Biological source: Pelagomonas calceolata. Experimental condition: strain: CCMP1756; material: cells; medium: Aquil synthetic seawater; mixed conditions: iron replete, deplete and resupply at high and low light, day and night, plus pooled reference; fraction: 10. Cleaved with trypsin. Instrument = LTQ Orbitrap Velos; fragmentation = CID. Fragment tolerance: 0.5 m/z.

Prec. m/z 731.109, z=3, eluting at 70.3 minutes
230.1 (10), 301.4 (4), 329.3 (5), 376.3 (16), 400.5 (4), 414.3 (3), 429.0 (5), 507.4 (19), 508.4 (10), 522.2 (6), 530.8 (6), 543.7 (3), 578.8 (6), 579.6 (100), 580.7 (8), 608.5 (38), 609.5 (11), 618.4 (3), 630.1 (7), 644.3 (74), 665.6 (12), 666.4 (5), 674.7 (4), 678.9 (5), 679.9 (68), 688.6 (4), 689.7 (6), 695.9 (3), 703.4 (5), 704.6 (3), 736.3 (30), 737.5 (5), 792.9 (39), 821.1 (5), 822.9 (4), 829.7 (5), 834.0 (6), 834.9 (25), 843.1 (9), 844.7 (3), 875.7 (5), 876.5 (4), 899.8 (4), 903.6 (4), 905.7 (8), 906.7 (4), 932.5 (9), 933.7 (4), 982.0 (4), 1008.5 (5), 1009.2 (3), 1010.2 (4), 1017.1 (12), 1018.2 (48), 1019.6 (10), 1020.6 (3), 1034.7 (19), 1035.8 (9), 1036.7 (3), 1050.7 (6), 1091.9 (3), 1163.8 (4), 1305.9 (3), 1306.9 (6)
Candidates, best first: {"(tmt)-VIK(tmt)GWDEALLTMK(tmt)": "99%"}
Elemental formula: C93[13C]12H174N19[15N]3O25S
Intensity explained: 62%
Bonds covered: 11 of 12
Taxon: Pelagomonas calceolata
Precursor neutral mass: 2190.305 Da
Identified fragments:
301.4	a1
329.3	b1
376.3	y1
400.5	b3++
414.3	a2
429.0	b4++
507.4	y2
579.6	b6++
608.5	y3
609.5	y3 iso1
644.3	b7++
679.9	b8++
736.3	b9++
792.9	b10++
843.1	b11++
875.7	y11++
905.7	y6
906.7	y6 iso1
932.5	y12++
1034.7	y7
1035.8	y7 iso1